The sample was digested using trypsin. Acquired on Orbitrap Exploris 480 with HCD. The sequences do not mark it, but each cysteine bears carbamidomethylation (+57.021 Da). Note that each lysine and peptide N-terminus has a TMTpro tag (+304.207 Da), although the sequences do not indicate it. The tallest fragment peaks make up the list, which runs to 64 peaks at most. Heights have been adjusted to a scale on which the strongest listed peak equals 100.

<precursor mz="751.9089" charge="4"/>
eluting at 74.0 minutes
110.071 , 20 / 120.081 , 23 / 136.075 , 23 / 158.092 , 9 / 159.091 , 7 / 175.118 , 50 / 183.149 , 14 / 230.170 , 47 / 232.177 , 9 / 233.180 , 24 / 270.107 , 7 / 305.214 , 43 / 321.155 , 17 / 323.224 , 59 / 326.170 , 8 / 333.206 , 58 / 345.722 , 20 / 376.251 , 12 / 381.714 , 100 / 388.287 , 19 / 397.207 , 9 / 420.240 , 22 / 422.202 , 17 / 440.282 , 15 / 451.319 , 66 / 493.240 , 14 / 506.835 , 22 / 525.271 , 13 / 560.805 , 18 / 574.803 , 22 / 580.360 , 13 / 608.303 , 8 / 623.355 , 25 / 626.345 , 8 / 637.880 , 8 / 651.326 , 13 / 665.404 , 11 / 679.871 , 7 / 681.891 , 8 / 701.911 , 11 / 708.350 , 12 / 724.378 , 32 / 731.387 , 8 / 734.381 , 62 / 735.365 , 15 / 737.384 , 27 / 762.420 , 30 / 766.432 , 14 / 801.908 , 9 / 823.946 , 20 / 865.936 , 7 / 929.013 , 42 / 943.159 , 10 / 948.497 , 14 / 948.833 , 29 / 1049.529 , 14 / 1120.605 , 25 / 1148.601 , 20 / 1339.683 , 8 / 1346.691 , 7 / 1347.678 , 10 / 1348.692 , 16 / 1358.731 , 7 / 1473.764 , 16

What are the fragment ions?
451.32 y1 +K | 580.36 y2 +E | 506.84 y3^2+ +K | 637.88 y5^2+ +FD | 701.91 y6^2+ +Q | 766.43 y7^2+ +E | 823.95 y8^2+ +D | 929.01 y10^2+ +PI | 762.42 b3 +WRN[Deamidated] | 381.71 b3^2+ | 1049.53 b6 +GET | 525.27 b6^2+ | 1148.60 b7 +V | 574.80 b7^2+ | 1358.73 b9 +PI | 679.87 b9^2+ | 1473.76 b10 +D | 737.38 b10^2+ | 801.91 b11^2+ +E | 865.94 b12^2+ +Q | 1120.61 a7 | 326.17 int(PID) | 120.08 imm(F) | 159.09 imm(W) | 305.21 whole tag

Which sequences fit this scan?
WRN[Deamidated]GETVPIDEQFDKEK (99%)